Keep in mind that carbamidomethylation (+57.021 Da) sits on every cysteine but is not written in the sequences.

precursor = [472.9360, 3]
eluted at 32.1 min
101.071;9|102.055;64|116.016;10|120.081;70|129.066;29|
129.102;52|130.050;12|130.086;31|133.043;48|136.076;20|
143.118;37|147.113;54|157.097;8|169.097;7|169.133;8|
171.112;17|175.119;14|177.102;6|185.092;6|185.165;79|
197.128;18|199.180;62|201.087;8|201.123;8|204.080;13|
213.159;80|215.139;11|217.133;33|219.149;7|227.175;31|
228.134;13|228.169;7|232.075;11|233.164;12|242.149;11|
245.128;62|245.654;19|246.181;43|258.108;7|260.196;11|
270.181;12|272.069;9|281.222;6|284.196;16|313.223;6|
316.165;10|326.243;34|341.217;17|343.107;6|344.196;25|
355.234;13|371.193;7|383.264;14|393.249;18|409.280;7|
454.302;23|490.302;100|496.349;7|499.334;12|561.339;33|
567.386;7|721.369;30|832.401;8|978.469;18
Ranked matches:
1. VLLIGAECAPFVK, probability 99%
PTMs: only the fixed ones
Share of listed intensity explained: 83%
Source protein: Glycogen synthase (glgA, B5YA13)
Protein positions: 6-18
Neutral mass: 1415.786 Da
Order not shown by the fragments: V1-L2
Annotation: {"int(GA-CO)": 101.071, "immonium E": 102.055, "immonium F": 120.081, "int(GA)": 129.066, "y1-H2O": 129.102, "y1-NH3": 130.086, "immonium C(cam)": 133.043, "int(IG-CO)": 143.118, "y1": 147.113, "int(AP)": 169.097, "int(IG)": 171.112, "a2": 185.165, "y3^2": 197.128, "int(LL-CO)": 199.180, "int(AE)": 201.087, "int(CA-CO)": 204.080, "b2": 213.159, "int(PF-CO)": 217.133, "int(LL)": 227.175, "y2-H2O": 228.169, "int(CA)": 232.075, "int(IGA)": 242.149, "int(PF)": 245.128, "y4^2": 245.654, "y2": 246.181, "int(GAE)": 258.108, "int(LIG)": 284.196, "int(APF)": 316.165, "b3": 326.243, "int(PFV)": 344.196, "int(LIGA)": 355.234, "int(IGAE)": 371.193, "y3": 393.249, "y4": 490.302, "b5": 496.349, "y5": 561.339, "b6": 567.386, "y6": 721.369, "y7-H2O": 832.401, "y9": 978.469}

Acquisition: Recorded for this sample: organism: SEM1b microbial consortium (Ruminiclostridium thermocellum, Coprothermobacter proteolyticus, Methanothermobacter thermautotrophicus and others); material: cells from culture; medium: spruce cellulose medium; time: 18 h. Enzyme: trypsin. Run on Q Exactive, fragmented with HCD.